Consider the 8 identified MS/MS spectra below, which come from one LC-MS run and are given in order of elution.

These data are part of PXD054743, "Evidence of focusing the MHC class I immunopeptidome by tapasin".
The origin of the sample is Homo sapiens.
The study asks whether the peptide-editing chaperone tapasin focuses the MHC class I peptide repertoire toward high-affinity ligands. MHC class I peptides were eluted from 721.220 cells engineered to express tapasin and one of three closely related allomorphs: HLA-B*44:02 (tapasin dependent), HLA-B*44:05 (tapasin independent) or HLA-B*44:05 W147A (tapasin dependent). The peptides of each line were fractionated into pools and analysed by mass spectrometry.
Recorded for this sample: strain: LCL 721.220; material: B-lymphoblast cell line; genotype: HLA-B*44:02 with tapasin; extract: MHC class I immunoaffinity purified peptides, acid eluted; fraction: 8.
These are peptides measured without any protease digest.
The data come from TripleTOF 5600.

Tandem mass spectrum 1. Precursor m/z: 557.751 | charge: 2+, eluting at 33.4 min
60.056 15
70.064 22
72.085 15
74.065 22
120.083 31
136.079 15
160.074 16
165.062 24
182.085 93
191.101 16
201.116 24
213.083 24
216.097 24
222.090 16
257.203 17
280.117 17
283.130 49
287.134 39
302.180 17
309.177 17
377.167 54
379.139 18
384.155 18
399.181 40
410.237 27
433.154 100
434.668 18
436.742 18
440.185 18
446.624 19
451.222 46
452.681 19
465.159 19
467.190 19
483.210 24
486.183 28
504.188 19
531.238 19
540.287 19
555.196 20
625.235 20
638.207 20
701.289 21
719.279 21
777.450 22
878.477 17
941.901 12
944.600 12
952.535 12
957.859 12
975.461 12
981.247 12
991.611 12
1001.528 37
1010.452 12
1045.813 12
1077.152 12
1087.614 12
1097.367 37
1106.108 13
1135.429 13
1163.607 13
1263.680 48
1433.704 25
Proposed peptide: SETDAQSITY (0.90)
Chemical formula: C46H71N11O21
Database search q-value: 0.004
Observed mass: 1113.487 Da
Residues the ladder does not order: S1-D4, Q6-S7, T9-Y10
Annotation: 283.130 = y2; 433.154 = b4; 504.188 = b5; 719.279 = b7; 486.183 = b5-H2O

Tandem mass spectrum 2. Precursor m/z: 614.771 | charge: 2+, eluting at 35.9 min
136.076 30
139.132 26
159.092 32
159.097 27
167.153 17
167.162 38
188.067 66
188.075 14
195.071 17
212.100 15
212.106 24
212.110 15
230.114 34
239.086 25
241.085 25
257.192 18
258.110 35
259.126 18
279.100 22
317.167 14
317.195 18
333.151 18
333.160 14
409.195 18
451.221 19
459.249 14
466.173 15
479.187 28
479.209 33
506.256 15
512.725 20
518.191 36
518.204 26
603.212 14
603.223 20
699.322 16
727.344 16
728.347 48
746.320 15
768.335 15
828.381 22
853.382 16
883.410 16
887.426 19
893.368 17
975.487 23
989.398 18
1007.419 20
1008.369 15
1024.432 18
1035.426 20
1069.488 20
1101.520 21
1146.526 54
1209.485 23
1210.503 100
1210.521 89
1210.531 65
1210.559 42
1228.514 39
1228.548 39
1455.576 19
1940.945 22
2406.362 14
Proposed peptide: QEYDKVM[+15.9949]NW (0.90)
Chemical formula: C54H77N13O18S
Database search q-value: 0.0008
Observed mass: 1227.527 Da
Residues the ladder does not order: Q1-E2, Y3-V6, M7-N8
Annotation: 466.173 = y3; 258.110 = b2; 1024.432 = b8; 512.725 = b8 2+; 241.085 = b2-NH3; 518.191 = b4-H2O; 893.368 = b7-NH3; 1007.419 = b8-NH3; 230.114 = a2; 136.076 = Y immonium; 159.092 = W immonium

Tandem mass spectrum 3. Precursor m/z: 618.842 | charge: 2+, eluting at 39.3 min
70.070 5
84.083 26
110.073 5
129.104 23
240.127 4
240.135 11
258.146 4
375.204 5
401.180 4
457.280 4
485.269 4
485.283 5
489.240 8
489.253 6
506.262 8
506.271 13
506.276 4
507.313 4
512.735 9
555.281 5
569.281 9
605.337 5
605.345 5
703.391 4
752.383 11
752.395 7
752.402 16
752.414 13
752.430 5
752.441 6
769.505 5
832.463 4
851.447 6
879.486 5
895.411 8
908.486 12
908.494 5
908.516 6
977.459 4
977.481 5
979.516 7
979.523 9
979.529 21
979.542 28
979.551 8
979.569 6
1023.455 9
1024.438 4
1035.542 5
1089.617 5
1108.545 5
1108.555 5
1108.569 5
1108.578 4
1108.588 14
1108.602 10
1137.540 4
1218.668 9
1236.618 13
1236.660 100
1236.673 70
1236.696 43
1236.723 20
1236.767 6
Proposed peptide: KEAGVFVPRSF (0.90)
Chemical formula: C58H89N15O15
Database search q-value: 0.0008
Observed mass: 1235.669 Da
Residues the ladder does not order: G4-V5, P8-F11
Annotation: 506.271 = y4; 605.337 = y5; 752.414 = y6; 908.494 = y8; 979.542 = y9; 1108.578 = y10; 258.146 = b2; 485.269 = b5; 489.240 = y4-NH3; 240.135 = b2-H2O; 457.280 = a5; 1236.673 = parent

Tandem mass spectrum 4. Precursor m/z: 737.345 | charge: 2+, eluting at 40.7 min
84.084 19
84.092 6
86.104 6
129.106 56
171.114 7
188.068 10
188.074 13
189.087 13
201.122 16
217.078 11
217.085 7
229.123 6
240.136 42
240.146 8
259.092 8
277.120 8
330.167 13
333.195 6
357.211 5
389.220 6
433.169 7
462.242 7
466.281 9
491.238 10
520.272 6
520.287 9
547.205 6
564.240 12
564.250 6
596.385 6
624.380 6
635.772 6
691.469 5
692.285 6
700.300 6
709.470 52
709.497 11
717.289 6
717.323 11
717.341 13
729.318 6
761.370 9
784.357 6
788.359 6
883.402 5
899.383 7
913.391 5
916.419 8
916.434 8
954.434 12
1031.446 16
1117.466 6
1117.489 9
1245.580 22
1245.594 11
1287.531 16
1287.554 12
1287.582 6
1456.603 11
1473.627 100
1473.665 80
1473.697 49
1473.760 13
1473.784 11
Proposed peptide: VEKYSFEEEKW (0.90)
Chemical formula: C69H96N14O22
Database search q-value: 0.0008
Observed mass: 1472.675 Da
Residues the ladder does not order: V1-E2, S5-E7, K10-W11
Annotation: 333.195 = y2; 462.242 = y3; 954.434 = y7; 1117.489 = y8; 1245.580 = y9; 357.211 = b3; 520.272 = b4; 883.402 = b7; 201.122 = a2; 1473.697 = parent

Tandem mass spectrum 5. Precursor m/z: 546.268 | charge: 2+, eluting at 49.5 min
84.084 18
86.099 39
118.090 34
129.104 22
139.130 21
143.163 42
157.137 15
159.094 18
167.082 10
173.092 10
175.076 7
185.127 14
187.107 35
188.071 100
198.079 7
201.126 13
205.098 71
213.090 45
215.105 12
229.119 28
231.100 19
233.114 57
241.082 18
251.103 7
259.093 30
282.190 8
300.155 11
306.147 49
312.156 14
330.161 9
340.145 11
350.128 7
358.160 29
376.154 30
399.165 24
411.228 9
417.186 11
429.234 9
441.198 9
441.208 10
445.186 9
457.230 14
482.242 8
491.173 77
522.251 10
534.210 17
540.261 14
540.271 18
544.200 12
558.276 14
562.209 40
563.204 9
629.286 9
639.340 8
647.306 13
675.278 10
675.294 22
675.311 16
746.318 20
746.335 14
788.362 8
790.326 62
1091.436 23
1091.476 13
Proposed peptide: EEVVTVETW (0.99)
Chemical formula: C49H74N10O18
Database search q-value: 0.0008
Observed mass: 1090.521 Da
Residues the ladder does not order: V6-E7
Annotation: 205.098 = y1; 306.147 = y2; 259.093 = b2; 358.160 = b3; 457.230 = b4; 558.276 = b5; 241.082 = b2-H2O; 340.145 = b3-H2O; 540.271 = b5-H2O; 639.340 = b6-H2O; 231.100 = a2; 330.161 = a3; 429.234 = a4; 159.094 = W immonium

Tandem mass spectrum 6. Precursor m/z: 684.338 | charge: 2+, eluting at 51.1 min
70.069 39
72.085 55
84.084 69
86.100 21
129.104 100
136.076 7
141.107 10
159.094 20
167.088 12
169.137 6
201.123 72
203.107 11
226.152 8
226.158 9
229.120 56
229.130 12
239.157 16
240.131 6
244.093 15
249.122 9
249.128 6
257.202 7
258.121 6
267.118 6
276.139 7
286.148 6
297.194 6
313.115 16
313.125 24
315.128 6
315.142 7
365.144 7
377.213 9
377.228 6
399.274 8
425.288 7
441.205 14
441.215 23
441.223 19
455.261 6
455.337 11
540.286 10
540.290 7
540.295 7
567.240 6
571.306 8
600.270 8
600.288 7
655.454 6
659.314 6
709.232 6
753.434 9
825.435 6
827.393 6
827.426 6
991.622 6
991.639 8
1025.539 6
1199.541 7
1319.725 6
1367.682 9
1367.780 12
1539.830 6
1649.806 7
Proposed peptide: VEADGAWVVKM[+15.9949]F (0.90)
Chemical formula: C63H94N14O18S
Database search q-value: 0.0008
Observed mass: 1366.661 Da
Residues the ladder does not order: V1-E2, A3-A6, W7-V8, M11-F12
Annotation: 313.125 = y2; 441.215 = y3; 540.286 = y4; 825.435 = y6; 229.120 = b2; 249.122 = y2-CH4SO; 201.123 = a2; 244.093 = int(ADG); 315.128 = int(ADGA); 159.094 = W immonium

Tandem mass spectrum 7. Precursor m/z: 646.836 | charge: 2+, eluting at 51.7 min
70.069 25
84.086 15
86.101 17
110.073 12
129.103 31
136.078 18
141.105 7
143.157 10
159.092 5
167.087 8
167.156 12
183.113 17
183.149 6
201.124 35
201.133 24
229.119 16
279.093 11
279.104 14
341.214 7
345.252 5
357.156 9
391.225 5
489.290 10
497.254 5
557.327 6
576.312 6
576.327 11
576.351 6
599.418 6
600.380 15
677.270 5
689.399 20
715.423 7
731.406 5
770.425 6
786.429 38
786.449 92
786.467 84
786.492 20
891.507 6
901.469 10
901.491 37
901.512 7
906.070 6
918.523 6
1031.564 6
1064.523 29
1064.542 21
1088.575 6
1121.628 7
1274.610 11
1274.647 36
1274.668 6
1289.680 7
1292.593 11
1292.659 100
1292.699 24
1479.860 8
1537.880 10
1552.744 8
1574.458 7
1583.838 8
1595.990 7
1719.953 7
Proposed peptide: EVYDPLSKRW (0.99)
Chemical formula: C60H89N15O17
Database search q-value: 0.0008
Observed mass: 1291.657 Da
Residues the ladder does not order: E1-V2, K8-R9
Annotation: 489.290 = y3; 576.327 = y4; 689.399 = y5; 786.467 = y6; 901.491 = y7; 1064.542 = y8; 229.119 = b2; 1088.575 = b9; 201.124 = a2; 1292.659 = parent; 136.078 = Y immonium; 159.092 = W immonium

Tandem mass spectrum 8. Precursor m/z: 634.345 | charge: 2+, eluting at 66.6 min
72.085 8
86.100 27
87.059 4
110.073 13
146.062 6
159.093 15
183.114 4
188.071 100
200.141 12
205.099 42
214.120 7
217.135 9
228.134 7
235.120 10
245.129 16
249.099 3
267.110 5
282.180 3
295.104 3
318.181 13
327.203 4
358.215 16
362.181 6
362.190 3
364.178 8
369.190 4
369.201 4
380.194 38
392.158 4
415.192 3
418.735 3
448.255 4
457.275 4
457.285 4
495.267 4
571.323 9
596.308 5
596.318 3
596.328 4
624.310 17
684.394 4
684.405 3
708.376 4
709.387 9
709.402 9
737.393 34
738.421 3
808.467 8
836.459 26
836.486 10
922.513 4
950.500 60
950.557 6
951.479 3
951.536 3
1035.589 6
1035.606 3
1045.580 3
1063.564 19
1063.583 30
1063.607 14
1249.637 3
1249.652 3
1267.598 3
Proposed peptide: LEHPFLVNLW (0.99)
Chemical formula: C63H90N14O14
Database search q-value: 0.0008
Observed mass: 1266.675 Da
Residues the ladder does not order: L1-H3, P4-F5
Annotation: 205.099 = y1; 318.181 = y2; 380.194 = b3; 624.310 = b5; 737.393 = b6; 369.201 = b6 2+; 836.459 = b7; 418.735 = b7 2+; 950.500 = b8; 1063.583 = b9; 415.192 = y3-NH3; 362.181 = b3-H2O; 1045.580 = b9-H2O; 596.318 = a5; 709.402 = a6; 808.467 = a7; 922.513 = a8; 1035.589 = a9; 228.134 = int(NL); 235.120 = int(HP); 245.129 = int(PF); 327.203 = int(LVN); 457.275 = int(PFLV); 495.267 = int(HPFL); 571.323 = int(PFLVN); 684.405 = int(PFLVNL); 110.073 = H immonium; 159.093 = W immonium